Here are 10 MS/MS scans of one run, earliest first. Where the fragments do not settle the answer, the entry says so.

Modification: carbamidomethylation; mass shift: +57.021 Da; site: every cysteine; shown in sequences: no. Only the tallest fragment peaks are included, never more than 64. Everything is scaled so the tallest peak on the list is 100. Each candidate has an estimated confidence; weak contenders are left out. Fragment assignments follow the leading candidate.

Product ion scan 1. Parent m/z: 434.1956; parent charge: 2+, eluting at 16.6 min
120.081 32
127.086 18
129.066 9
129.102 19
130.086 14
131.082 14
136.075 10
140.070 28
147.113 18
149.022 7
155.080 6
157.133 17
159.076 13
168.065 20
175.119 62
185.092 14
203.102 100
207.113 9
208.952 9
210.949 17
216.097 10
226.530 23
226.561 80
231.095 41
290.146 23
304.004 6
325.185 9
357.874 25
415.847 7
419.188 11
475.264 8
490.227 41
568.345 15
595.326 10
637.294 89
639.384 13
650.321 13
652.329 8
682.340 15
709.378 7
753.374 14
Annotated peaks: y1+ +R 175.119 | y2+ +D 290.146 | y3+ +E 419.188 | y4+ +A 490.227 | y5+ +F 637.294 | b2+ +TE 231.095 | a2+ 203.102 | F immonium 120.081
Suggested sequence: TEFAEDR
Estimated confidence: secure, 98%
Other candidates: -
Mods: none
From protein: Eukaryotic translation initiation factor 3 subunit B (PRT1, S8E830)
Order not fixed by the main ion series: T1-E2

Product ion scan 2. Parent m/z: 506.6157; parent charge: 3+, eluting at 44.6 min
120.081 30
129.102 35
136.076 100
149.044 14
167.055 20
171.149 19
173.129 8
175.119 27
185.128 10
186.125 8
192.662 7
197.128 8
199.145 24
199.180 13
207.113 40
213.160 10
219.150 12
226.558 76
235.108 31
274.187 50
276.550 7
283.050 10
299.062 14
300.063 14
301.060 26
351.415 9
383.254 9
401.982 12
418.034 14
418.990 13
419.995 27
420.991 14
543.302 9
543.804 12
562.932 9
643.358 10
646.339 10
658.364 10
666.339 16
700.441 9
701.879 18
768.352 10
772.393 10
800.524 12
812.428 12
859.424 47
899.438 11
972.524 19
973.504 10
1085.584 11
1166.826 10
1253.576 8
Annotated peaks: y6+ 643.358 | y7+ +E 772.393 | y8+ +S 859.424 | y9+ +L 972.524 | y10+ +L 1085.584 | y10++ 543.302 | b2+ +YA 235.108 | y1-H2O+ 129.102 | a2+ 207.113 | Y immonium 136.076
Suggested sequence: YAVVLLSEGRPGEK
Estimated confidence: probable, 90%
Other candidates: -
Mods: none
From protein: Sugar phosphate phosphatase (FOMPIDRAFT_1116265, S8EET3)
Order not fixed by the main ion series: Y1-A2, G9-K14

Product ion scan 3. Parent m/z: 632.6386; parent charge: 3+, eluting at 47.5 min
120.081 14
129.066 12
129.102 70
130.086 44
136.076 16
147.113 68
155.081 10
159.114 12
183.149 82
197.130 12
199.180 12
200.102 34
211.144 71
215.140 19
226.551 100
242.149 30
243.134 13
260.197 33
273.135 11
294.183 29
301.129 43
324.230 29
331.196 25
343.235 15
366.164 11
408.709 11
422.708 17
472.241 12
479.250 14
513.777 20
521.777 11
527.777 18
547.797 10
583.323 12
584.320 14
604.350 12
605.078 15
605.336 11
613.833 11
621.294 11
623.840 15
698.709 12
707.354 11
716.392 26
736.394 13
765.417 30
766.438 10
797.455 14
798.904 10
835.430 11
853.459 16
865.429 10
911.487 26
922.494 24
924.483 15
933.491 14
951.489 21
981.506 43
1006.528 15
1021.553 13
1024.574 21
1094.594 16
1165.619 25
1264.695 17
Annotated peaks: y1+ +K 147.113 | y2+ +F 294.183 | y7+ 865.429 | y9+ +TK 1094.594 | y9++ 547.797 | b2+ +YH 301.129 | y1-H2O+ 129.102 | y1-NH3+ 130.086 | b11-H2O++ 621.294 | a2+ 273.135 | F immonium 120.081 | Y immonium 136.076
Suggested sequence: YHSVEEGTKDIVEDFK
Estimated confidence: probable, 90%
Other candidates: -
Mods: none
From protein: NAD-binding protein (FOMPIDRAFT_162620, S8F2T9)
Order not fixed by the main ion series: Y1-H2, S3-G7, T8-K9, D10-D14

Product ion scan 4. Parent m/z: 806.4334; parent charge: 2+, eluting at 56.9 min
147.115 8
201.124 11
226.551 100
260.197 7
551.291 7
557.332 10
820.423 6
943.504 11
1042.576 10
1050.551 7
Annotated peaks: y1+ +K 147.115 | y2+ +I 260.197 | y5+ +PAE 557.332 | y9+ 943.504 | y10+ +V 1042.576
Suggested sequence: QLEQAVDAVTPAEIK
Estimated confidence: probable, 90%
Other candidates: -
Mods: none
Order not fixed by the main ion series: Q1-A5, D7-T10, P11-E13

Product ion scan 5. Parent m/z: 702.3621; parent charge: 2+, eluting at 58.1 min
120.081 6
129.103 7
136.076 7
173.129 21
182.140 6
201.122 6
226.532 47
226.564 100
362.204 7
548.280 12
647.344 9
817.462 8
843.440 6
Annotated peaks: y4+ 362.204 | y5+ +W 548.280 | y6+ +V 647.344 | y8+ +GL 817.462 | b2+ +SI 201.122 | y1-H2O+ 129.103 | a2+ 173.129
Suggested sequence: SIEQEGLVWGASK
Estimated confidence: probable, 90%
Other candidates: -
Mods: none
From protein: Translation elongation factor EF1B beta/delta subunit guanine nucleotide exchange domain-containing protein (FOMPIDRAFT_1024476, S8E160)
Order not fixed by the main ion series: S1-I2, E3-E5, G6-L7, G10-K13

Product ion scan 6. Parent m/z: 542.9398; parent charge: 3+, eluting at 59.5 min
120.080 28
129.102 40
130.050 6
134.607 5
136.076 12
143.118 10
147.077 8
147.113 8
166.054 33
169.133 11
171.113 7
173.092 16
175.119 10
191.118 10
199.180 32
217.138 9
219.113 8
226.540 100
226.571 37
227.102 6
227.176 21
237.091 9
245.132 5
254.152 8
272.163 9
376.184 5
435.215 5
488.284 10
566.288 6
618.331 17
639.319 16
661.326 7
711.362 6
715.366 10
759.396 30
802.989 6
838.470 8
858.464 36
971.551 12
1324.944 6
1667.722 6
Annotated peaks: y1+ +M[+15.9949] 166.054 | y2+ +A 237.091 | b10++ 639.319 | y2-CH4SO+ 173.092 | Y immonium 136.076
Suggested sequence: KLTEEEIRDYLAM[+15.9949]
Estimated confidence: probable, 90%
Other candidates: -
Mods: oxidation on M13
Order not fixed by the main ion series: K1-Y10
Another precursor seems to contribute: ILVGVDLAER (2+, m/z 542.82): y1+ 175.119 | b2+ 227.176 | y4+ 488.284 | y7+ 759.396 | y8+ 858.464 | y9+ 971.551

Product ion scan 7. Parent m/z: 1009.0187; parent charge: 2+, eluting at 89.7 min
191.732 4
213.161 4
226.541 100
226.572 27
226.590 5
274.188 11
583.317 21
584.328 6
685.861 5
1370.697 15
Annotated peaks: y2+ +VR 274.188 | y5+ +PPD 583.317 | y12+ 1370.697 | y12++ 685.861 | b2+ +VI 213.161
Suggested sequence: VIEFGTPGYDELLPPDVR
Estimated confidence: uncertain, 60%
Other candidates: -

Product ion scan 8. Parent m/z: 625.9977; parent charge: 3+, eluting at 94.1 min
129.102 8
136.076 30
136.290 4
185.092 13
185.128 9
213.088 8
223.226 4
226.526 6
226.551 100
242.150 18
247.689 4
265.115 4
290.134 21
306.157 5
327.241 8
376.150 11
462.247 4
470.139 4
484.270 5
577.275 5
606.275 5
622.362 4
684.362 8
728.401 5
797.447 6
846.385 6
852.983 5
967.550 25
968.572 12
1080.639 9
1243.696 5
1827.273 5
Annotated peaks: y2+ +MR 306.157 | y5+ +QHI 684.362 | y6+ +L 797.447 | y8+ +GL 967.550 | y8++ 484.270 | y9+ +I 1080.639 | y10+ +Y 1243.696 | y10++ 622.362 | y12++ +PD 728.401 | a2+ 129.102 | PDY internal 376.150 | Y immonium 136.076
Suggested sequence: VGYTPDYIGLLQHIMR
Estimated confidence: probable, 90%
Other candidates: -
Mods: none
From protein: Clathrin heavy chain (FOMPIDRAFT_98027, S8FRR9)
Order not fixed by the main ion series: V1-T4, P5-D6, G9-L10, Q12-I14, M15-R16

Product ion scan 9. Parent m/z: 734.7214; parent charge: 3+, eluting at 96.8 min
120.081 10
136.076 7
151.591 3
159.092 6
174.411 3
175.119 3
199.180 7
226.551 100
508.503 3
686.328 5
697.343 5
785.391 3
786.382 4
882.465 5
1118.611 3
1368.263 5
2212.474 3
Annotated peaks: y1+ +R 175.119 | y5+ 686.328 | y6+ +V 785.391 | y11++ 697.343 | b11+ 1118.611 | F immonium 120.081 | Y immonium 136.076 | W immonium 159.092
Suggested sequence: VIVHAAAFPPDWIVNYFSR
Estimated confidence: probable, 90%
Other candidates: -
Mods: none
Order not fixed by the main ion series: V1-F8, P9-D11, W12-I13, N15-S18

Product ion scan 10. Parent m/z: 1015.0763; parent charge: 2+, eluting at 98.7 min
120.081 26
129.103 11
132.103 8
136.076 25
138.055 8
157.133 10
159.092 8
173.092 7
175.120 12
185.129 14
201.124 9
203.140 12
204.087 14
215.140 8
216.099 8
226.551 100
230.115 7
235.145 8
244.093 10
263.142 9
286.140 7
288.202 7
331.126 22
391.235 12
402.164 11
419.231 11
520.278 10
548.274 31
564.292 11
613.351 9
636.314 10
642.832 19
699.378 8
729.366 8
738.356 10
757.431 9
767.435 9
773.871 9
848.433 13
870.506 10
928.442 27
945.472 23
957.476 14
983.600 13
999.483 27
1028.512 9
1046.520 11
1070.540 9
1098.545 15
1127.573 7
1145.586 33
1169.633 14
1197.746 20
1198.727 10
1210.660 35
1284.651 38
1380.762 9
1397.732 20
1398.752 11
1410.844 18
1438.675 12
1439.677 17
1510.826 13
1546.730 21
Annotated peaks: y1+ +R 175.120 | y2+ +L 288.202 | y7+ 757.431 | y8+ +I 870.506 | y9+ +L 983.600 | y11+ +TI 1197.746 | y14+ +GGV 1410.844 | b2+ +TA 173.092 | F immonium 120.081
Suggested sequence: TALDAFGGVTILINNAGILR
Estimated confidence: probable, 90%
Other candidates: -
Mods: none
Order not fixed by the main ion series: T1-A2, L3-F6, G7-V9, T10-I11, N14-I18

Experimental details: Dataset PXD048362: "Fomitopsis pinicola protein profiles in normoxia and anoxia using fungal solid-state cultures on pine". Taxonomy: Fomitopsis pinicola. Proteins were digested with trypsin. Instrument of acquisition: Orbitrap Exploris 480.